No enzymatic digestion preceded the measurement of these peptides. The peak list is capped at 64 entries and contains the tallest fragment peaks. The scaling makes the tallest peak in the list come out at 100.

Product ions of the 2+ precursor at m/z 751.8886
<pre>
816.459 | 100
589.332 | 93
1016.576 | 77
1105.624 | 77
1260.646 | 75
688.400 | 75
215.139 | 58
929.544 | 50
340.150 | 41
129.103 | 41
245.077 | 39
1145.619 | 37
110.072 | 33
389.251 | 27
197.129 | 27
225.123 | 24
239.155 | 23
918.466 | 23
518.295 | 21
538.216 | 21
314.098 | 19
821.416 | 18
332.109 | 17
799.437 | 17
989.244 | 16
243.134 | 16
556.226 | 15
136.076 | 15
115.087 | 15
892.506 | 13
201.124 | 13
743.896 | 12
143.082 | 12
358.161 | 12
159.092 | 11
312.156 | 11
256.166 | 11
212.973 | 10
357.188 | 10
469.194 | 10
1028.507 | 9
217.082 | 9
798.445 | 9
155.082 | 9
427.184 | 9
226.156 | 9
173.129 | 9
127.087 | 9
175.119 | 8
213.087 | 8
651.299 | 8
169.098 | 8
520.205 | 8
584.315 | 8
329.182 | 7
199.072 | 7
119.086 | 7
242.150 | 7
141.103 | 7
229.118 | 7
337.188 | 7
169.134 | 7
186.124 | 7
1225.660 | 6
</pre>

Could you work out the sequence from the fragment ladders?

Precursor m/z 751.8886 at 2+ works out to 1501.763 Da neutral mass.

Reading the y ions from the C-terminus, with water plus a proton (19.018) as the start:
y? 389.251: +370.233 = a gap of unknown composition
y? 518.295: +129.044 = E
y? 589.332: +71.037 = A
y? 688.400: +99.068 = V
y? 816.459: +128.059 = Q
y? 929.544: +113.085 = L/I
y? 1016.576: +87.032 = S
y? 1145.619: +129.043 = E
y? 1260.646: +115.027 = D
Mass difference, last y ion to MH+: 242.12 = a gap that fits E + L/I, or K + N (order open)

The b series goes from the N-terminus, and its starting value is a proton (1.007):
b2 243.134: +242.127 = a gap that fits E + L/I, or K + N (order open)
b3 358.161: +115.027 = D

These steps get as far as [242.127]DESLQVAE[370.233], leaving the gaps open. Each L may be isoleucine.

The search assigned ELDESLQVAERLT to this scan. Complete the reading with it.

Gap 242.127 -> EL (242.127)
Gap 370.233 -> RLT (370.233)
Its calculated mass is 1501.762 Da, and the precursor gives 1501.763.

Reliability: confident
Peak labels: y3 = 389.251, y4 = 518.295, y5 = 589.332, y6 = 688.400, y7 = 816.459, y8 = 929.544, y9 = 1016.576, y10 = 1145.619, y11 = 1260.646, b2 = 243.134, b3 = 358.161, y7-H2O = 798.445, y7-NH3 = 799.437, b2-H2O = 225.123, b3-H2O = 340.150, b4-H2O = 469.194, b5-H2O = 556.226, a2 = 215.139, int. SL-CO = 173.129, int. ES-H2O = 199.072, int. SL = 201.124, int. ES = 217.082, int. LD = 229.118, int. LQ = 242.150, int. DE = 245.077, int. DES-H2O = 314.098, int. SLQ = 329.182, int. DES = 332.109, int. AER = 357.188